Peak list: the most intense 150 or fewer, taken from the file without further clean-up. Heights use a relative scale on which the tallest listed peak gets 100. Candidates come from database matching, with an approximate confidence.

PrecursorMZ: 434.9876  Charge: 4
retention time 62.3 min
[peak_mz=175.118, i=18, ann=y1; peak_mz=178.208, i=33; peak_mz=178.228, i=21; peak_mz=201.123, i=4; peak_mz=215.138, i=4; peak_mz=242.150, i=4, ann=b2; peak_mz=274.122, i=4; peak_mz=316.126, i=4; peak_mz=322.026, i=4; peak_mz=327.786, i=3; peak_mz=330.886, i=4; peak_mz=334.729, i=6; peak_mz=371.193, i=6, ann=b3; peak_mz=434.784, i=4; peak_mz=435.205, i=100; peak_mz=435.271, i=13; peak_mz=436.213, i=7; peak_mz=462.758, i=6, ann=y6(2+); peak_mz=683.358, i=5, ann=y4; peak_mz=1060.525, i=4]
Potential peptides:
1) LQELTDLLQEK(+114.04)HR: 0.90
Elemental formula: C74H125N23O25
Theoretical neutral mass: 1735.9217 Da
Precursor mass error: -0.2 ppm
Matched intensity: 16%
Bonds covered: 5 of 12
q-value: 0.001
Protein match: E3 ubiquitin-protein ligase BRE1A (RNF20, Q5VTR2)
Protein's organism: Homo sapiens
Precursor neutral mass: 1735.921 Da

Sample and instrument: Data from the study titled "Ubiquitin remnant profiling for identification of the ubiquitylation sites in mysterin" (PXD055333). Material from Homo sapiens was analysed. enzyme=trypsin. MS instrument: Orbitrap Fusion Lumos | fragmentation: HCD.